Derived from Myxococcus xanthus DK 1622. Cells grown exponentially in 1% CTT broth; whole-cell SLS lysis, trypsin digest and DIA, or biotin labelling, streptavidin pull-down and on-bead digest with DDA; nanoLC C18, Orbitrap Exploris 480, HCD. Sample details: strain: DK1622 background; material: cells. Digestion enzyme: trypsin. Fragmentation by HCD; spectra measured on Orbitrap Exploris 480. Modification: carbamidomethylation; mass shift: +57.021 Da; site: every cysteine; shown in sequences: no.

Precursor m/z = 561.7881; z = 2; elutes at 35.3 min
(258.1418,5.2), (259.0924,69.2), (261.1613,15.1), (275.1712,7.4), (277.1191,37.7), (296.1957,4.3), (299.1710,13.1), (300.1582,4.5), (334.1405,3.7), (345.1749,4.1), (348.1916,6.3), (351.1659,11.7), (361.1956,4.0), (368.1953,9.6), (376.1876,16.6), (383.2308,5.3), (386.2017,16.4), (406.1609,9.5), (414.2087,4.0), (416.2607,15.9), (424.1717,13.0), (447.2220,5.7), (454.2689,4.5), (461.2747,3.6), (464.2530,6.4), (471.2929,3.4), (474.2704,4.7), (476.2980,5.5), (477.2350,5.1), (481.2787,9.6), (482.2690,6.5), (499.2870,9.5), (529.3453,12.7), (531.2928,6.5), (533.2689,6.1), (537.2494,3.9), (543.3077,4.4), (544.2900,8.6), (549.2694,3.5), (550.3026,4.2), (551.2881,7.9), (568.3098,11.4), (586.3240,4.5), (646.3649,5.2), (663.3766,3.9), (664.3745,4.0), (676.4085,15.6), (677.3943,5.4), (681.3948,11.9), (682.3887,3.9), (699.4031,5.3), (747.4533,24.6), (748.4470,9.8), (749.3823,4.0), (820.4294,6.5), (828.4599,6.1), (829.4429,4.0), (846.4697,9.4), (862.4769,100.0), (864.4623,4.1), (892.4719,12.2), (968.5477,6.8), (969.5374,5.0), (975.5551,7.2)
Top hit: SLGQLSLFEE (near certain, 99%)
Modified residues: none | Chemical formula: C50H79N11O18 | Precursor error: +1.1 ppm | Intensity explained: 34% | Bond coverage: 6 of 9 | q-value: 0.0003 | Protein match: Lipoprotein (MXAN_5297, Q1D1M5) | Residues: 334-343 | Neutral mass: 1121.562 Da | Order not shown by the fragments: S1-G3
Labelled peaks: {"y3+": 424.1717, "y4+": 537.2494, "b3+": 258.1418, "b4+": 386.2017, "b5+": 499.2870, "b6+": 586.3240, "b7+": 699.4031, "b8+": 846.4697, "y2-H2O+": 259.0924, "y3-H2O+": 406.1609, "b4-H2O+": 368.1953, "b5-H2O+": 481.2787, "b6-H2O+": 568.3098, "b7-H2O+": 681.3948, "b8-H2O+": 828.4599, "b8-NH3+": 829.4429, "a5+": 471.2929, "int. LGQ": 299.1710, "int. SLF": 348.1916, "int. LSLF": 461.2747, "int. SLFE": 477.2350}
Apparently also in the isolation window: FIDAFLGLAR, 2+, precursor 561.82. Ions: b2+ 261.1613, b3+ 376.1876, y4+ 416.2607, b4+ 447.2220, y5+ 529.3453, y6+ 676.4085, y7+ 747.4533, y8+ 862.4769, y9+ 975.5551